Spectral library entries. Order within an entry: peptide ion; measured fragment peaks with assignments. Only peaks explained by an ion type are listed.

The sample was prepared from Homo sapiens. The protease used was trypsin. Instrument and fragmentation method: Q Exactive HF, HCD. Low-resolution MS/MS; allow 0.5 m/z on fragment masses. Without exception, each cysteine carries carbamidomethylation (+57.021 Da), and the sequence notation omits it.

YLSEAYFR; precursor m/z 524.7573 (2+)
158.08 2 y1-NH3
175.12 11 y1
249.15 52 a2
277.17 8 b2
305.15 8 y2-NH3
322.19 3 y2
364.17 3 b3
468.21 5 y3-NH3
485.28 6 y3
556.25 24 y4
685.32 11 y5
754.33 4 y6-H2O
772.33 100 y6
773.32 11 y6 iso1
867.40 3 y7-H2O
885.46 17 y7
886.47 2 y7 iso1
Probability: 0.99